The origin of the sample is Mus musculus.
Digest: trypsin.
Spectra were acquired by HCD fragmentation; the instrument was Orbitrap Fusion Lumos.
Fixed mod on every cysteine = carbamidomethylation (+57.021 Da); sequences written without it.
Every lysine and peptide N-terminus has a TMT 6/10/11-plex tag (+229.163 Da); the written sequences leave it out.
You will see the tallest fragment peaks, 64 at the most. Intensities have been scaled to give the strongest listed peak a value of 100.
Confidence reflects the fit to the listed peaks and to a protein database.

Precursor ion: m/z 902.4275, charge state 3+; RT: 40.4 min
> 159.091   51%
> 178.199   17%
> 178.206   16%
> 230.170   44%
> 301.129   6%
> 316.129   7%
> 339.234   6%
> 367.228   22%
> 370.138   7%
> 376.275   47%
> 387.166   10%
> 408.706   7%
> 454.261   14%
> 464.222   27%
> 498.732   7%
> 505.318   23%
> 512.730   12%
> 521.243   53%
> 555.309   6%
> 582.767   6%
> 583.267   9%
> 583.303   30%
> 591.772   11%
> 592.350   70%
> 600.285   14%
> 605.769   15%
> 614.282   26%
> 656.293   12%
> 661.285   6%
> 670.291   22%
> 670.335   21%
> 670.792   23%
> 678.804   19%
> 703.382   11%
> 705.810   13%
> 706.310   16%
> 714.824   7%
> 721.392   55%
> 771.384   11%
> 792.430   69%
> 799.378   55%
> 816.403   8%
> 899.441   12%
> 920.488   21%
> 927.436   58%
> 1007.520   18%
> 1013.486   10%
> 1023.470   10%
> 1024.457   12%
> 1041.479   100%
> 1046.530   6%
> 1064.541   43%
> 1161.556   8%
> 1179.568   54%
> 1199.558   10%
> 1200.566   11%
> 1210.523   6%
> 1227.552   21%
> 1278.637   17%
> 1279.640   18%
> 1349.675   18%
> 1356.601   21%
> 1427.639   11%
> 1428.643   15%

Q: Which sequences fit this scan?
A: HSESEQNWEAVDGSQAESEK
Match confidence: 99%
Other contenders: none

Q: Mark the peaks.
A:
159.091 immonium W
230.170 cleaved tag
301.129 int NW
316.129 int WE
339.234 a(1)
367.228 b(1)
376.275 y(1)
387.166 int WEA
454.261 b(2)
464.222 b(6)^2+
505.318 y(2)
512.730 b(7)-17^2+
521.243 b(7)^2+
555.309 a(3)
583.303 b(3)
592.350 y(3)
605.769 b(8)-17^2+
614.282 b(8)^2+
670.291 b(9)-17^2+
670.335 b(4)
670.792 b(9)-17^2+ 13C
678.804 b(9)^2+
703.382 y(4)-18
705.810 b(10)-17^2+
706.310 b(10)-17^2+ 13C
721.392 y(4)
771.384 a(5)
792.430 y(5)
799.378 b(5)
899.441 a(6)
920.488 y(6)
927.436 b(6)
1007.520 y(7)
1013.486 a(7)
1023.470 b(7)-18
1024.457 b(7)-17
1041.479 b(7)
1046.530 y(8)-18
1064.541 y(8)
1161.556 y(9)-18
1179.568 y(9)
1199.558 a(8)
1200.566 a(8) 13C
1210.523 b(8)-17
1227.552 b(8)
1278.637 y(10)
1279.640 y(10) 13C
1349.675 y(11)
1356.601 b(9)
1427.639 b(10)
1428.643 b(10) 13C

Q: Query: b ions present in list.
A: b1, b2, b3, b4, b5, b6, b7, b8, b9 and b10.

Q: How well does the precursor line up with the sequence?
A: Calculated m/z: 902.4279; error: -0.4 ppm.

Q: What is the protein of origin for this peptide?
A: Cation-independent mannose-6-phosphate receptor (Igf2r, Q07113), residues 487 to 506.

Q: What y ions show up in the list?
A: y1, y2, y3, y4, y5, y6, y7, y8, y9, y10 and y11.